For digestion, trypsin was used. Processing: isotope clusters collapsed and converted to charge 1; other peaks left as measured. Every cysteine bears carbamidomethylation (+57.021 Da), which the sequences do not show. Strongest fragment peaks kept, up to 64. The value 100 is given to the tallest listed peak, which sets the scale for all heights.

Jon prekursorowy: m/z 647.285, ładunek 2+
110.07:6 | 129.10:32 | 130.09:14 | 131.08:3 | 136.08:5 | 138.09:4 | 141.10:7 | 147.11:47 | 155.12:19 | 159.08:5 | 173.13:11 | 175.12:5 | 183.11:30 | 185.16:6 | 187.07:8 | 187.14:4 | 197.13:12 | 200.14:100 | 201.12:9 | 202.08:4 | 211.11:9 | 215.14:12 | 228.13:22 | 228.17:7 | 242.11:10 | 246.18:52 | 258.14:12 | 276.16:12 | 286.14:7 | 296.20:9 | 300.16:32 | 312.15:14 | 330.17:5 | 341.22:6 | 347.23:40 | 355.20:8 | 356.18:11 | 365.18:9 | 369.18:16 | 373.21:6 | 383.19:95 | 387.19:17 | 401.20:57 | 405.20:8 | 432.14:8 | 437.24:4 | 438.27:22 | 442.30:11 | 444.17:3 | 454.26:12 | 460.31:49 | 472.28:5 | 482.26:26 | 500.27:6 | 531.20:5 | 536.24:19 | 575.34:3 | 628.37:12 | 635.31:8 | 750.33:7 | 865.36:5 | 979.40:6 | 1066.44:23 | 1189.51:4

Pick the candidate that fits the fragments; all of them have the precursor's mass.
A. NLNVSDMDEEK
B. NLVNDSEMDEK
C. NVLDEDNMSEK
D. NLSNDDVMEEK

D, i.e. NLSNDDVMEEK.

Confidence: very strong
Peak labels:
129.10 → y1-H2O
130.09 → y1-NH3
147.11 → y1
200.14 → a2
211.11 → b2-NH3
228.13 → b2
258.14 → y2-H2O
276.16 → y2
387.19 → y3-H2O
405.20 → y3
432.14 → int SNDD
444.17 → int NDDV
536.24 → y4
635.31 → y5
750.33 → y6
865.36 → y7
979.40 → y8
1066.44 → y9